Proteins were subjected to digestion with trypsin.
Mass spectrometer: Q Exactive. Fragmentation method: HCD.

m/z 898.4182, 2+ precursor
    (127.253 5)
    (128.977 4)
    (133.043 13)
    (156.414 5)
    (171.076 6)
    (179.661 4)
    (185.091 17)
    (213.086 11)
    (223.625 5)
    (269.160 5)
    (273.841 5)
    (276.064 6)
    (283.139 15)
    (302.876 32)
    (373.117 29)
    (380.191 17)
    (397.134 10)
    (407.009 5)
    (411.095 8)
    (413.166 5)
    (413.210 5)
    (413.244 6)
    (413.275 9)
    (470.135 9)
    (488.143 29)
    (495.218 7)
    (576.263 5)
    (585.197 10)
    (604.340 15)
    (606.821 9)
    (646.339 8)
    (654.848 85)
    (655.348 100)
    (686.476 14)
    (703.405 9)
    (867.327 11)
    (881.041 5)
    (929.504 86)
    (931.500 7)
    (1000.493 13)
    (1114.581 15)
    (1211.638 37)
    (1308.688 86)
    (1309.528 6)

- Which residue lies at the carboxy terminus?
  Residue: arginine (R).

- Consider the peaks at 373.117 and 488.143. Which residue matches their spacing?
  gap=115.026; residue=aspartate (D); residue mass=115.027

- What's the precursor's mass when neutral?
  1794.822 Da. Working: subtract the proton mass 1.00728 from the m/z, then multiply by 2.

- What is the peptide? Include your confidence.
  1) DPC[+57.0215]DPPGQPEVTNITR, probability 99%

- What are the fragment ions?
  y5 = 604.34 | y6 = 703.41 | y8 = 929.50 | y10 = 1114.58 | y11 = 1211.64 | y12 = 1308.69 | y12++ = 654.85 | b2 = 213.09 | b3 = 373.12 | b4 = 488.14 | b5 = 585.20 | b8 = 867.33 | y12-NH3++ = 646.34 | b4-H2O = 470.14 | a2 = 185.09 | int. C[+57.0215]D = 276.06 | int. PGQ = 283.14 | int. PPGQ = 380.19 | imm C(cam) = 133.04 | y12++ iso1 = 655.35

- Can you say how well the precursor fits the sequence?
  With a calculated m/z of 898.4176, the error comes to +0.7 ppm.

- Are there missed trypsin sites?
  Zero.

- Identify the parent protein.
  Titin (Ttn, A2ASS6), residues 27472 to 27487.